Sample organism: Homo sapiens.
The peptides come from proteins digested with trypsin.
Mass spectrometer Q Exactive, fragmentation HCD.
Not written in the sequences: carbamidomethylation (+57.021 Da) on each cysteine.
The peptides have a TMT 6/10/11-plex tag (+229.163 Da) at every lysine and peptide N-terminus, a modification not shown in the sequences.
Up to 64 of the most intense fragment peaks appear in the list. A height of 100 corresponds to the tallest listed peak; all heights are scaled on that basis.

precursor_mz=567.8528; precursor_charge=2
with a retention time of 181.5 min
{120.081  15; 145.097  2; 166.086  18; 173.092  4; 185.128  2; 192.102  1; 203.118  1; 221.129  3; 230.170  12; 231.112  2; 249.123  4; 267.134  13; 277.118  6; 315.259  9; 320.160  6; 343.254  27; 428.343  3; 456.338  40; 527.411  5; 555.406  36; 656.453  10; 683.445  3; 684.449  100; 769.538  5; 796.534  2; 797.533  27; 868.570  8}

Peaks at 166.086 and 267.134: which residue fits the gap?
Between the peaks lies a gap of 101.048, matching threonine (T), for which the residue mass is 101.048.

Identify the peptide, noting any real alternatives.
ILVELATF - confident

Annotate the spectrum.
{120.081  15 immonium F; 145.097  2 int. AT-CO; 166.086  18 y(1); 173.092  4 int. AT; 185.128  2 int. LA; 192.102  1 ?; 203.118  1 ?; 221.129  3 ?; 230.170  12 cleaved tag; 231.112  2 ?; 249.123  4 y(2)-H2O; 267.134  13 y(2); 277.118  6 ?; 315.259  9 a(1); 320.160  6 y(3)-H2O; 343.254  27 b(1); 428.343  3 a(2); 456.338  40 b(2); 527.411  5 a(3); 555.406  36 b(3); 656.453  10 a(4); 683.445  3 ?; 684.449  100 b(4); 769.538  5 a(5); 796.534  2 ?; 797.533  27 b(5); 868.570  8 b(6)}

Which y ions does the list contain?
y1 and y2.

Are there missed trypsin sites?
No missed cleavages.

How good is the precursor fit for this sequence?
A theoretical m/z of 567.8522 puts the error at +1.0 ppm.

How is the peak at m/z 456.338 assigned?
The signal at m/z 456.338 corresponds to b(2), namely the first 2 residues (IL), charge 1+.